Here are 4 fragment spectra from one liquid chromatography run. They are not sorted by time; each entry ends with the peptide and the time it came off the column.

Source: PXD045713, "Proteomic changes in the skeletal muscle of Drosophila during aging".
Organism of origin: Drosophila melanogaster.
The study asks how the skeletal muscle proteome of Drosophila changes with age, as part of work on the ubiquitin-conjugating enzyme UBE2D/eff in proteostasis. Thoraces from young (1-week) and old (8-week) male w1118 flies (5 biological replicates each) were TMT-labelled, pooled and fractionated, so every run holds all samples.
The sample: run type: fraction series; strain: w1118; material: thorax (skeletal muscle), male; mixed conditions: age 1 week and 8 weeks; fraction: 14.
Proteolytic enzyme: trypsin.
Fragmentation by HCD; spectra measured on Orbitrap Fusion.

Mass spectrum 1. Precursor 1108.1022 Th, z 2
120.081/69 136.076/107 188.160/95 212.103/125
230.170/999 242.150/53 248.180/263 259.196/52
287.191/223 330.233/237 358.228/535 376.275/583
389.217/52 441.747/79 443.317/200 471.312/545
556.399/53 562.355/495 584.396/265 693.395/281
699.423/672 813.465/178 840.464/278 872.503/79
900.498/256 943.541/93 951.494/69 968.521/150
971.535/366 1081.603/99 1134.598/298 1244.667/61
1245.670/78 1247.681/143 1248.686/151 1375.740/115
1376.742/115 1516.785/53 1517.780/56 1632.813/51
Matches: {"[+229.1629]-GALLDNSAYLQFMWK[+229.1629]": "99%"}
Marked peaks:
Imm-F 120.081
Imm-Y 136.076
tag ion 230.170
internal LQ 242.150
a1 259.196
b1 287.191
a2 330.233
b2 358.228
y1 376.275
internal LQF 389.217
a3 443.317
b3 471.312
a4 556.399
y2 562.355
b4 584.396
y3 693.395
b5 699.423
b6 813.465
y4 840.464
a7 872.503
b7 900.498
a8 943.541
y5-NH3 951.494
y5 968.521
b8 971.535
y6 1081.603
b9 1134.598
y7 1244.667
y7 13C 1245.670
b10 1247.681
b10 13C 1248.686
b11 1375.740
b11 13C 1376.742
y10 1516.785
y10 13C 1517.780
Recorded at 134.1 min

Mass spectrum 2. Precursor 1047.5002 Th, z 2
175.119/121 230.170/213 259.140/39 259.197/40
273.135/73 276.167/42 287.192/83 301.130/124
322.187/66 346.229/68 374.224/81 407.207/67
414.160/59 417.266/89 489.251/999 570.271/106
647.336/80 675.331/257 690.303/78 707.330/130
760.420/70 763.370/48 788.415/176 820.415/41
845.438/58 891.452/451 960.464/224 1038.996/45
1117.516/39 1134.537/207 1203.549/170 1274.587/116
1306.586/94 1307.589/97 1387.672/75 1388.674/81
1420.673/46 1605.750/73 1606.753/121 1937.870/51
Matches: {"[+229.1629]-GSDWLGDQDAIHYMTR": "99%"}
Marked peaks:
y1 175.119
tag ion 230.170
y2-NH3 259.140
a1 259.197
internal HY-CO 273.135
y2 276.167
b1 287.192
internal HY 301.130
internal AIH 322.187
a2 346.229
b2 374.224
y3 407.207
b3 489.251
y4 570.271
a4 647.336
b4 675.331
y5-NH3 690.303
y5 707.330
a5 760.420
b5 788.415
y6 820.415
b6 845.438
y7 891.452
b7 960.464
p-NH3^2+ 1038.996
y9-NH3 1117.516
y9 1134.537
b9 1203.549
b10 1274.587
y11 1306.586
y11 13C 1307.589
b11 1387.672
b11 13C 1388.674
y13 1605.750
y13 13C 1606.753
Recorded at 69.5 min

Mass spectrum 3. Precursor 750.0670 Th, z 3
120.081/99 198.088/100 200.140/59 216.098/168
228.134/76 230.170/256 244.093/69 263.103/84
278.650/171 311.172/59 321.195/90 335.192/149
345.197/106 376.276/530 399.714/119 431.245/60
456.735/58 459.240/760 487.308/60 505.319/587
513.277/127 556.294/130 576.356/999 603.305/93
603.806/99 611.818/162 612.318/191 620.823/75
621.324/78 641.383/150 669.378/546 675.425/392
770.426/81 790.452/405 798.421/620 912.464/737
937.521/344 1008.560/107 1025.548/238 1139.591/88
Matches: {"[+229.1629]-DNPLENLNTAFDVAEK[+229.1629]": "99%"}
Marked peaks:
Imm-F 120.081
internal NT-H2O 198.088
internal NL-CO 200.140
internal NT 216.098
internal NL 228.134
tag ion 230.170
internal EN 244.093
internal FD 263.103
b1 345.197
y1 376.276
a2 431.245
b2 459.240
y2-H2O 487.308
y2 505.319
b3 556.294
y3 576.356
a4 641.383
b4 669.378
y4 675.425
a5 770.426
y5 790.452
b5 798.421
b6 912.464
y6 937.521
y7 1008.560
b7 1025.548
b8 1139.591
Recorded at 109.3 min

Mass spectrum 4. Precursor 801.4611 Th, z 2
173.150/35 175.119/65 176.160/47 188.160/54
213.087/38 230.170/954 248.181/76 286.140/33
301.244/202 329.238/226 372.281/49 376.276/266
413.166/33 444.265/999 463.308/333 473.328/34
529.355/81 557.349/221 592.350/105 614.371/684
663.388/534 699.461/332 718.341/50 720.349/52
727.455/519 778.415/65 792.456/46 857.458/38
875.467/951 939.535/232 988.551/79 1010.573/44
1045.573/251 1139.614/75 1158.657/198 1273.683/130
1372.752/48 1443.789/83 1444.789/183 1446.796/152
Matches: {"[+229.1629]-VDIGLPDAESK[+229.1629]": "99%"}
Marked peaks:
internal PD 213.087
tag ion 230.170
internal DIG 286.140
a1 301.244
b1 329.238
y1 376.276
internal PDAE 413.166
b2 444.265
y2 463.308
a3 529.355
b3 557.349
y3 592.350
b4 614.371
y4 663.388
a5 699.461
b5 727.455
y5 778.415
p-H2O^2+ 792.456
y6-H2O 857.458
y6 875.467
b7 939.535
y7 988.551
b8 1010.573
y8 1045.573
b9 1139.614
y9 1158.657
y10 1273.683
Recorded at 73.9 min